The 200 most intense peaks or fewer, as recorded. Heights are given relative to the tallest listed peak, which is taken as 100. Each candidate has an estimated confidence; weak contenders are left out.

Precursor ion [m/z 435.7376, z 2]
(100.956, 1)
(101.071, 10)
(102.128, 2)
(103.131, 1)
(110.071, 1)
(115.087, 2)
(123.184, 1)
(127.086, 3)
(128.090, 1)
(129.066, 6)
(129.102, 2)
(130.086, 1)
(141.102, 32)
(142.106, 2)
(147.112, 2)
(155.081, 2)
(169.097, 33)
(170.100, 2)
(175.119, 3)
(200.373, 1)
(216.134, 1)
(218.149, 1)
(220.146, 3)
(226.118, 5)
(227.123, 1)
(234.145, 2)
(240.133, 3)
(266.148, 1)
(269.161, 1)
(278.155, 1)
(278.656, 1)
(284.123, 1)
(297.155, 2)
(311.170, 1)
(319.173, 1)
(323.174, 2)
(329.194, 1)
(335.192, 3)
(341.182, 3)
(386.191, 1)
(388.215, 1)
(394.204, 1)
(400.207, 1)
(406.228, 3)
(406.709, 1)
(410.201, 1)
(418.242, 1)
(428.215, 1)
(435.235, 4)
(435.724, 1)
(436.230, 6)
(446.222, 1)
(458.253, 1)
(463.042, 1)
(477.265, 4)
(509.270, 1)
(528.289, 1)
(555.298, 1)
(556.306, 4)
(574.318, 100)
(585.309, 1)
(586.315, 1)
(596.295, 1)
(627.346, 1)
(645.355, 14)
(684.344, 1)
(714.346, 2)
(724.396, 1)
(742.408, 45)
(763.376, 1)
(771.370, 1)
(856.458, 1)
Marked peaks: 147.112: y1, 234.145: y2, 335.192: y3, 406.228: y4, 477.265: y5, 574.318: y6, 645.355: y7, 742.408: y8, 129.066: b2, 226.118: b3, 297.155: b4, 394.204: b5, 129.102: y1-18, 130.086: y1-17, 216.134: y2-18, 388.215: y4-18, 556.306: y6-18, 278.656: y6-18(2+), 627.346: y7-18, 724.396: y8-18, 101.071: a2, 269.161: a4, 141.102: internal AP-28, 169.097: internal AP, 240.133: internal APA, 266.148: internal PAP, 311.170: internal APAA, 341.182: internal PAAT, 428.215: internal PAATS, 509.270: internal PAPAAT, 142.106: internal AP-28 isotope, 170.100: internal AP isotope, 227.123: b3 isotope
Plausible peptides:
#1 GAPAPAATSK | 99%
Formula: C37H63N11O13; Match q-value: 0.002; Protein match: Beta-crystallin B1 (crybb1, Q6DGZ8); Location: 19-28; Protein's organism: Danio rerio; Measured neutral mass: 869.461 Da; Order not shown by the fragments: G1-A2

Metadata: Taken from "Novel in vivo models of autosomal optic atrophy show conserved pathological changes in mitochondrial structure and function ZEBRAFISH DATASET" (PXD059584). The sample is from Danio rerio. The sample: material: larval heads. Digested with trypsin. Measurements were performed with Q Exactive as the instrument. Processing: isotope clusters collapsed and converted to charge 1; other peaks left as measured.